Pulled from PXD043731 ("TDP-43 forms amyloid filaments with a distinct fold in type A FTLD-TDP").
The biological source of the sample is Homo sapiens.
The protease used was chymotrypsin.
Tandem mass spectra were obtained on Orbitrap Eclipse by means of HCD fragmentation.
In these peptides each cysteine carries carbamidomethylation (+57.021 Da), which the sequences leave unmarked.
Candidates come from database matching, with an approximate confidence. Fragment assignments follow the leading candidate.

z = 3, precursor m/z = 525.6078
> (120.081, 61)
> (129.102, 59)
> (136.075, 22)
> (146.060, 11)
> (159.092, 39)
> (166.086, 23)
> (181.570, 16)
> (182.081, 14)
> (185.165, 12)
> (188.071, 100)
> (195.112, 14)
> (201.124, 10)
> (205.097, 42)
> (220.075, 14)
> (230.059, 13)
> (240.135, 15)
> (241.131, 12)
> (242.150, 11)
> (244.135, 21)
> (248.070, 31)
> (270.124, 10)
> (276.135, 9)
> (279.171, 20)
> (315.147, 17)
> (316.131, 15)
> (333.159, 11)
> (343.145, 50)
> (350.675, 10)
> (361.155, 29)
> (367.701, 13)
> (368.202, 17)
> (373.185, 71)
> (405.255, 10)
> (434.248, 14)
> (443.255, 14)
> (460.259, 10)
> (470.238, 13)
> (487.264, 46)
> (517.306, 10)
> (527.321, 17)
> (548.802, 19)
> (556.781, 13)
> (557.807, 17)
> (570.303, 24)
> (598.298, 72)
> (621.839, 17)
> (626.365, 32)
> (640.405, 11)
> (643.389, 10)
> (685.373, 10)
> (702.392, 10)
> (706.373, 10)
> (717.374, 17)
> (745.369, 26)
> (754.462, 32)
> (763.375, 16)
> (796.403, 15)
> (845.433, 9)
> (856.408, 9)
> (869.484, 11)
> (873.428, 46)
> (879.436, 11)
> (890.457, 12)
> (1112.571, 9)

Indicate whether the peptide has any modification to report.
No.

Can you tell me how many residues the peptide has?
Residues: 12.

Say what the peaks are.
205.097 y1 +W, 333.159 y2 +Q, 702.392 y5 +KLQ, 373.185 b3 +TRD, 470.238 b4 +P, 598.298 b5 +Q, 745.369 b6 +F, 873.428 b7 +Q, 557.807 b9²⁺ +KL, 621.839 b10²⁺ +Q, 315.147 y2-H2O, 316.131 y2-NH3, 685.373 y5-NH3, 241.131 b2-NH3, 856.408 b7-NH3, 548.802 b9-H2O²⁺, 570.303 a5, 717.374 a6, 845.433 a7, 120.081 imm(F), 159.092 imm(W)

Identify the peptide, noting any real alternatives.
1) TRDPQFQKLQQW - very high

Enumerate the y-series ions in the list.
y1, y2 and y5.

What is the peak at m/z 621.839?
m/z 621.839 is identified as b10²⁺, representing the first 10 residues (TRDPQFQKLQ), charge 2+.

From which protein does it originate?
Glucose-6-phosphate isomerase (GPI, P06744), residues 5 to 16.